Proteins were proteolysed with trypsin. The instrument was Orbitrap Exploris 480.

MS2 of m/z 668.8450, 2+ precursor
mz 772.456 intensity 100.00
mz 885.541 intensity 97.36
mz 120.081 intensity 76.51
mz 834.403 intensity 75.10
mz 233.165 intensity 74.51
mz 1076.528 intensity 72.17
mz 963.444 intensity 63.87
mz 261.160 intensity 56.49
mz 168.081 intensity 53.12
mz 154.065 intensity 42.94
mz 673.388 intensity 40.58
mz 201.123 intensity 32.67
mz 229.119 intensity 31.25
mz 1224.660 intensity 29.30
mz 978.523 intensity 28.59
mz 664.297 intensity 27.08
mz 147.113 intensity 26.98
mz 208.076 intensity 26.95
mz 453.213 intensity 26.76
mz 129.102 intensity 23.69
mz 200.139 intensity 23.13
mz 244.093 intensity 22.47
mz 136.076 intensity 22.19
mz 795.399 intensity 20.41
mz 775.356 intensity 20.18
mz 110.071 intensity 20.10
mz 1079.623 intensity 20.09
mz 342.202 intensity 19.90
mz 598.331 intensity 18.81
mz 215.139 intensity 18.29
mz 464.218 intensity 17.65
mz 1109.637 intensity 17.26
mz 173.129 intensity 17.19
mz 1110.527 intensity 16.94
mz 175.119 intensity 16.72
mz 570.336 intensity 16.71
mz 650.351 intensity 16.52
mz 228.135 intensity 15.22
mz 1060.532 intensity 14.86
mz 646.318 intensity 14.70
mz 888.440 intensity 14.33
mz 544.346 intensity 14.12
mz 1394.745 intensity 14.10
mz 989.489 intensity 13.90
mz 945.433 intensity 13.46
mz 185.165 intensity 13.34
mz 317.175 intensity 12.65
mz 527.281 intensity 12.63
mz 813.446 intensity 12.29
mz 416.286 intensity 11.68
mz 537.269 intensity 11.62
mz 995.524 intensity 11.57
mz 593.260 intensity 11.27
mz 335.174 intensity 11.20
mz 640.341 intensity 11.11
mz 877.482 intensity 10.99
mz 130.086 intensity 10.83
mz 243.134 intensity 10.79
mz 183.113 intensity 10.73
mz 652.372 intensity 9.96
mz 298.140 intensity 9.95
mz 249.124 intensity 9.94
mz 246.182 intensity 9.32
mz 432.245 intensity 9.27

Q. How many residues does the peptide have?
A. Length: 12 residues.

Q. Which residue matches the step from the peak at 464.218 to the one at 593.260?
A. Delta = 129.042; match: glutamate (E) (residue mass 129.043).

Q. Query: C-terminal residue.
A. K, lysine.

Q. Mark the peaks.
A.
147.113: y1
335.174: y3
464.218: y4
593.260: y5
664.297: y6
834.403: y8
963.444: y9
1076.528: y10
261.160: b2
673.388: b6
129.102: y1-H2O
130.086: y1-NH3
945.433: y9-H2O
233.165: a2
120.081: imm. F

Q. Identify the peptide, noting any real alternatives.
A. LFLEGLAEEGMK - 0.99

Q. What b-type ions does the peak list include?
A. b2 and b6.

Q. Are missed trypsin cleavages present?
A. None were missed.